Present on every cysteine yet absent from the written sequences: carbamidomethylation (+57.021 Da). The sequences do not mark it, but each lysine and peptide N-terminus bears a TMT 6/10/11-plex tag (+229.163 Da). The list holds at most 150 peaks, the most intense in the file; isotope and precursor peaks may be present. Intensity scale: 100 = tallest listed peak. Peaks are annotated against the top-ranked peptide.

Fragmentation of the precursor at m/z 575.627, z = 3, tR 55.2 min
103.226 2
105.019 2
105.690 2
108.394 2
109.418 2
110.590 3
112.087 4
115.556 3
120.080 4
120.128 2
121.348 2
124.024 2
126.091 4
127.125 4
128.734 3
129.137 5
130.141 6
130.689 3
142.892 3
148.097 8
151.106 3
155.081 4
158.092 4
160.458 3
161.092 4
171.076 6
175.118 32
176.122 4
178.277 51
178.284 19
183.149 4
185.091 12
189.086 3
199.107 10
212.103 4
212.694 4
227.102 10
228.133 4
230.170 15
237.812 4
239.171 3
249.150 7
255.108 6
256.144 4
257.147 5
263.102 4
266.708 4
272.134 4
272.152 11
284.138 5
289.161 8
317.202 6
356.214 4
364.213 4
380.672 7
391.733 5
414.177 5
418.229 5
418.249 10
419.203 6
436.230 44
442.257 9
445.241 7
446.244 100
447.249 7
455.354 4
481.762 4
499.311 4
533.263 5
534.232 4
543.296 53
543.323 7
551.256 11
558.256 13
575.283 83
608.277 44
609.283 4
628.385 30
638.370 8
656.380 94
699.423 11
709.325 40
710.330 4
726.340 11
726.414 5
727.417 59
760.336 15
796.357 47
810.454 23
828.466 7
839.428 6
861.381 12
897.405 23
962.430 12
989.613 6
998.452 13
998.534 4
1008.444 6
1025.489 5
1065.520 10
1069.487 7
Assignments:
  175.118 y1
  289.161 y2
  436.230 y3
  551.256 y4
  608.277 y5
  709.325 y6
  796.357 y7
  897.405 y8
  998.452 y9
  1069.487 y10
  317.202 b1
  446.244 b2
  543.296 b3
  656.380 b4
  727.417 b5
  828.466 b6
  158.092 y1-NH3
  272.134 y2-NH3
  419.203 y3-NH3
  534.232 y4-NH3
  638.370 b4-H2O
  810.454 b6-H2O
  998.534 b8-H2O
  418.249 a2
  628.385 a4
  699.423 a5
  161.092 int(TS-CO)
  171.076 int(TS-H2O)
  189.086 int(TS)
  199.107 int(EP-CO)
  227.102 int(EP)
  263.102 int(DF)
  112.087 imm(R-NH3)
  120.080 imm(F)
  230.170 whole tag
  127.125 tag reporter
  129.137 tag reporter
  130.141 tag reporter
  176.122 y1 isotope
  447.249 b2 isotope
  609.283 y5 isotope
  710.330 y6 isotope
Peptide: SEPLATTSTGDFNR, very high, 99%
PTMs: only the fixed ones
Formula: C70[13C]4H118N19[15N]O27
Calculated monoisotopic mass: 1723.8580 Da
Cleavages seen: 13 of 13
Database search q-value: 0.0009
Cleavage: one end was not made by the enzyme

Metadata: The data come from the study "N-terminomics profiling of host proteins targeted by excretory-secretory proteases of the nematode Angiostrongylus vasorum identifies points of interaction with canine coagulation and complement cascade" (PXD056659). The study's record names Canis lupus familiaris and Angiostrongylus vasorum. Sample conditions: material: plasma (citrate); health: healthy; tmt channels: Angiostrongylus vasorum ESP-treated and PBS control, 5 dogs each; extract: post-polymer N-terminal peptides (TAILS). Digestion of the proteins employed trypsin. Mass spectrometer: Orbitrap Fusion Lumos. Fragmentation method: HCD.